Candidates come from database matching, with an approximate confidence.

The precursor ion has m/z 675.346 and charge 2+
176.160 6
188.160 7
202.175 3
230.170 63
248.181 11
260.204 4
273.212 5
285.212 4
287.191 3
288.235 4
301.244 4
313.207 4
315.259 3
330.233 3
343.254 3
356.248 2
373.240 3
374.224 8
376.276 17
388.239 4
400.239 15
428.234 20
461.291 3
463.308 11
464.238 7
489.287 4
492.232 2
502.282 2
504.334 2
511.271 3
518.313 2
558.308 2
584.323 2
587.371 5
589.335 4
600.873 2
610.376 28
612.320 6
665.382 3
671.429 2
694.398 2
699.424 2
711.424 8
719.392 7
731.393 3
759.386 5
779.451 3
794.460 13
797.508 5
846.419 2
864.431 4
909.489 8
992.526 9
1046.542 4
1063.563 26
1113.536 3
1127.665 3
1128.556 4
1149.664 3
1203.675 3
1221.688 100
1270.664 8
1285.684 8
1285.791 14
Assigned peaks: 376.28 -> y1, 463.31 -> y2, 610.38 -> y3, 711.42 -> y4, 492.23 -> b2, 694.40 -> y4-NH3, 794.46 -> y5-CH4SO, 909.49 -> y6-CH4SO, 428.23 -> b2-CH4SO, 464.24 -> a2, 230.17 -> cleaved tag
Proposed peptides:
#1 (tmt)-M(ox)DM(ox)TFSK(tmt) | good
Calculated mass: 1348.6773 Da | Bonds covered: 5 of 6 | Protein: Apolipoprotein B-100 (APOB, P04114) | Species: Homo sapiens | Order not shown by the fragments: M1-D2

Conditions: The sample material stems from Homo sapiens. Experimental condition: material: secretome (cell culture supernatant). Enzymatic digestion was performed using trypsin. Which instrument? Q Exactive.